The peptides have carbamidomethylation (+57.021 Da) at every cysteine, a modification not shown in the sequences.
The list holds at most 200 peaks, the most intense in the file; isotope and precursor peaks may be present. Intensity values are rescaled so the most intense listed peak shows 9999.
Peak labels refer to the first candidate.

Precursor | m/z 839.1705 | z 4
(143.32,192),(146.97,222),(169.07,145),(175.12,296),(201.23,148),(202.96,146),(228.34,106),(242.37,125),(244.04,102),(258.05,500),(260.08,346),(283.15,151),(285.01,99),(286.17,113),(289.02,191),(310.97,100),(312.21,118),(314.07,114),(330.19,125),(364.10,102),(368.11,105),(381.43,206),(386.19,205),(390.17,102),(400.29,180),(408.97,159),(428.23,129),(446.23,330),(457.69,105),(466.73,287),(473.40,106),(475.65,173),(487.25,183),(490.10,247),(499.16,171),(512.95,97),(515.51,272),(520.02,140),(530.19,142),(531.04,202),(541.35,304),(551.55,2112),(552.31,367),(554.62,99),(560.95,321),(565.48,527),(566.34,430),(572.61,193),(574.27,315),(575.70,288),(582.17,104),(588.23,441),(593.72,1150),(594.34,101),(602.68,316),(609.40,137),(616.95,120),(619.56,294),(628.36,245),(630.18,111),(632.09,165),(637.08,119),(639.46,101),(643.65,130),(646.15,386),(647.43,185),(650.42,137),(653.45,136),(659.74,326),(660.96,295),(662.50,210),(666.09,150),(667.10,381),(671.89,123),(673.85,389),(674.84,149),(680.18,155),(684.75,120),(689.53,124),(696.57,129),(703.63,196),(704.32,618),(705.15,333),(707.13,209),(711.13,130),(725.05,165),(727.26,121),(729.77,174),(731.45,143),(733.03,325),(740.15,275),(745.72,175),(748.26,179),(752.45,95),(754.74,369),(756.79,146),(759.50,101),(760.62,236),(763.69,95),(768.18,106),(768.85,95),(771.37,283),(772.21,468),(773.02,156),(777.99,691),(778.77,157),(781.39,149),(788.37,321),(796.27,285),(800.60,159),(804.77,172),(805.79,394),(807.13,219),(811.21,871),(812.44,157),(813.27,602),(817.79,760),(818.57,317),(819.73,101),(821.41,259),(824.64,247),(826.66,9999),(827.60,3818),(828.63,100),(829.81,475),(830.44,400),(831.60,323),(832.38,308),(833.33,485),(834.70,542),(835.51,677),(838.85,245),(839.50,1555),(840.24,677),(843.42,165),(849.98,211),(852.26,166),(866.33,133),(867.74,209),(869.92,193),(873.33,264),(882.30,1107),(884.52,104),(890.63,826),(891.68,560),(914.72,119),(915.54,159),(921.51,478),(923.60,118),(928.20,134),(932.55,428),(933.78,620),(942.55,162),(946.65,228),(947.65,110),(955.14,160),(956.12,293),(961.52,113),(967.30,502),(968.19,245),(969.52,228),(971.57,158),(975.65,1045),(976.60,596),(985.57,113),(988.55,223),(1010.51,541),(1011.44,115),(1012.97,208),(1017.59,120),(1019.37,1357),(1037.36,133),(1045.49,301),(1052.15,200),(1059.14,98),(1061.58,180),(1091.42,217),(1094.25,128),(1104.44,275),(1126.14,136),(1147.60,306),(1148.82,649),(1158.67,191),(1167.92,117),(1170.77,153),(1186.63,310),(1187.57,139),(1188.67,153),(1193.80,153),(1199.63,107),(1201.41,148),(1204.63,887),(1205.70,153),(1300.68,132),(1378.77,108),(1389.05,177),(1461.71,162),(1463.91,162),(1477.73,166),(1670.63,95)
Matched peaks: y15²⁺ = 826.66 | y16²⁺ +Q = 890.63 | y18²⁺ +GL = 975.65 | y19²⁺ +S = 1019.37 | b3 +AMG = 260.08 | b8 = 833.33 | b12 = 1204.63 | y16-NH3²⁺ = 882.30 | b12 M+1 = 1205.70
Proposed sequence: AMGLNCDAVQSGISGLQPFSCPLPSPRPLGAR
ID confidence: 0.99
Modified residues: only the fixed ones | Calculated mass: 3352.6479 Da | Mass error: +1.5 ppm | Explained intensity: 24% | Cleavages seen: 7 of 31 | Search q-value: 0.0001 | Protein's organism: Methylorubrum extorquens

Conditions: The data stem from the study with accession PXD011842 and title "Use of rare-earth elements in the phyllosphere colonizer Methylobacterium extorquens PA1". Sample: Methylorubrum extorquens PA1. The sample: strain: PA1; material: bacterial cells; setting: in planta (Arabidopsis thaliana phyllosphere). The protease used was trypsin. How were the spectra acquired? On Orbitrap Fusion, using HCD. Expect fragment mass errors of up to 0.5 m/z.